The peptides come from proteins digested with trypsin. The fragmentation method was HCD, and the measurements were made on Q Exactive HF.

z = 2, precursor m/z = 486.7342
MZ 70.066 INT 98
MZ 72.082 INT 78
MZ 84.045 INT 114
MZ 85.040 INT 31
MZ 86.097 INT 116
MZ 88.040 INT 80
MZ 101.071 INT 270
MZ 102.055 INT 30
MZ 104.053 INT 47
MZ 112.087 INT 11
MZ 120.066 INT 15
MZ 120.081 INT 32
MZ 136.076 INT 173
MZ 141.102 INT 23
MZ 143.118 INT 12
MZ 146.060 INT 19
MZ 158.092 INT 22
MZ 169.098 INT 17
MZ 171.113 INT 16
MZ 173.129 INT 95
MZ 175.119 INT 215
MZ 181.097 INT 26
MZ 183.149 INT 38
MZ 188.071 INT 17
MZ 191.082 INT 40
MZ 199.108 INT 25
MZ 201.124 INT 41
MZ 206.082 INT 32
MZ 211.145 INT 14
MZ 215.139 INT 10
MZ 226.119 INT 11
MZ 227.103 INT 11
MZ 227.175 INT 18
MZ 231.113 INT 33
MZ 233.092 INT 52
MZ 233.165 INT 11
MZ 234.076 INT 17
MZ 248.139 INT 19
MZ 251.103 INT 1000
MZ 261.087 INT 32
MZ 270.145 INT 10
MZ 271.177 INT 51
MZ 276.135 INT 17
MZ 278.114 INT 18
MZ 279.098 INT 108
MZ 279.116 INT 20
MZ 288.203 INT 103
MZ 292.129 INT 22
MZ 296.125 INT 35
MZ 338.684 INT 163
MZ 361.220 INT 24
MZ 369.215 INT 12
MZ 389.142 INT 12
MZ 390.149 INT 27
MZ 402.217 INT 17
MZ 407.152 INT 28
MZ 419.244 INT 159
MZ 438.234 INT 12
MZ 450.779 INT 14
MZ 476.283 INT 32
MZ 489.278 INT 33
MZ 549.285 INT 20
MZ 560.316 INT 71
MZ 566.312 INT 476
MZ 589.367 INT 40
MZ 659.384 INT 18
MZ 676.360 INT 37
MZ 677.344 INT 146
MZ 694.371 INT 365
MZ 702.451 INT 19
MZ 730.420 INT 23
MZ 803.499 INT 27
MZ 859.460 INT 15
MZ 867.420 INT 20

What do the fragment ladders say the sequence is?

The precursor is at m/z 486.7342, its charge is 2+, and its neutral mass is 971.454 Da.

Start at 19.018 (water plus a proton) and follow the y series from the C-terminus:
y1 175.119: +156.101 = R
y2 288.203: +113.084 = L/I
y3 419.244: +131.041 = M
y4 566.312: +147.068 = F
y5 694.371: +128.059 = Q
Subtracting the last y ion from MH+: 278.09 = a gap that may be D + Y, or F + M, or M + M(+15.99) (this step gives no order)

b series | from N-terminus | start H+ (1.007):
b2 279.098: +278.091 = a gap that may be D + Y, or F + M, or M + M(+15.99) (this step gives no order)
b3 407.152: +128.054 = Q

That gives <278.091>QFMLR; these steps do not settle the rest. Leu and Ile weigh the same, so both are written L.

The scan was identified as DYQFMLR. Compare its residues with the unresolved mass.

Gap 278.091 -> DY (278.090)
The peptide's calculated mass is 971.453 Da.

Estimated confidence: high, 99%
Fragment assignments: 251.10 = a2, 566.31 = y4, 694.37 = y5, 101.07 = imm Q, 175.12 = y1, 136.08 = imm Y, 419.24 = y3, 677.34 = y5-NH3, 86.10 = imm L/I, 84.05 = imm Q-NH3, 279.10 = b2, 288.20 = y2, 88.04 = a1, 271.18 = y2-NH3, 104.05 = imm M, 120.08 = imm F, 261.09 = b2-H2O, 407.15 = b3, 158.09 = y1-NH3, 292.13 = internal-YQ, 549.29 = y4-NH3, 279.12 = internal-FM, 248.14 = internal-QF-CO, 402.22 = y3-NH3, 276.14 = internal-QF, 389.14 = b3-H2O, 112.09 = imm R-NH3